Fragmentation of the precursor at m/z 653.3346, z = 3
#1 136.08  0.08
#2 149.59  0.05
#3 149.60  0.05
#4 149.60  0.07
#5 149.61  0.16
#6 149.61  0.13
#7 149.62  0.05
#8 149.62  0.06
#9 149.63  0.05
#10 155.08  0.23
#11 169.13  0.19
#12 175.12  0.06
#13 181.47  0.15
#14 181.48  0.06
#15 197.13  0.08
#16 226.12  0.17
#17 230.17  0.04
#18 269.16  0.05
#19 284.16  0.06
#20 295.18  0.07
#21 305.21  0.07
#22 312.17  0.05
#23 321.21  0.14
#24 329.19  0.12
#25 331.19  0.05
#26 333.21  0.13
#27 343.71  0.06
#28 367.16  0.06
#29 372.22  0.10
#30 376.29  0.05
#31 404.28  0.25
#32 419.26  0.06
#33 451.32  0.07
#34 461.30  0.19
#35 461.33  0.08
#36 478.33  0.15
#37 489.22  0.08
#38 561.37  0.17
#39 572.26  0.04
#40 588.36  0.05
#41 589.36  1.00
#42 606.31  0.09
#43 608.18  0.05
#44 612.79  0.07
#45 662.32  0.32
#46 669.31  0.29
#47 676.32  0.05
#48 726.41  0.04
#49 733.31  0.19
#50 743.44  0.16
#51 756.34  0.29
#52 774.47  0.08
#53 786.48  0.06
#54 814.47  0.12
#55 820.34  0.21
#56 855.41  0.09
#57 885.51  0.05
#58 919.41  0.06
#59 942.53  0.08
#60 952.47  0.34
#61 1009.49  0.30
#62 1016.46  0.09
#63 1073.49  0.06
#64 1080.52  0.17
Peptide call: [TMTpro]-VGQPGAAGPVSPM[Oxidation]C[Carbamidomethyl]PGR (99%)
PTMs: a TMTpro tag on the N-terminus, oxidation on M13 and carbamidomethylation on C14
Elemental formula: C76[13C]7H137N23[15N]2O25S2
Precursor mass error: -0.8 ppm
Matched intensity: 62%
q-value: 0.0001
From protein: Alpha-2-HS-glycoprotein (Ahsg, P29699)
Position in protein: 323-339
Measured neutral mass: 1956.982 Da
Order not fixed by the main ion series: P4-G5, P12-M13, P15-G16
Fragment matches: y(1) at 175.12 | y(3) at 329.19 | y(4) at 489.22 | y(6) at 733.31 | y(6)²⁺ at 367.16 | y(7) at 820.34 | y(8) at 919.41 | y(9) at 1016.46 | y(10) at 1073.49 | b(1) at 404.28 | b(2) at 461.30 | b(3) at 589.36 | b(5) at 743.44 | b(6) at 814.47 | b(7) at 885.51 | b(8) at 942.53 | y(3)-NH3 at 312.17 | y(5)-CH4SO at 572.26 | y(6)-CH4SO at 669.31 | y(7)-CH4SO at 756.34 | y(8)-CH4SO at 855.41 | y(9)-CH4SO at 952.47 | y(10)-CH4SO at 1009.49 | y(11)-CH4SO at 1080.52 | y(14)-H2O²⁺ at 676.32 | b(5)-NH3 at 726.41 | a(1) at 376.29 | a(3) at 561.37 | a(6) at 786.48 | int PGA at 226.12 | int PVS at 284.16 | intact tag at 305.21

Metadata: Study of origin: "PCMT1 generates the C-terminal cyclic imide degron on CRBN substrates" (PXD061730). Organisms in this study: Homo sapiens and Mus musculus. The sample: run type: fraction series; material: hippocampus; tmt channels: wild type and Crbn knockout mice (4 each); fraction: 7. Proteins were subjected to digestion with trypsin. Setup: Orbitrap Eclipse, HCD.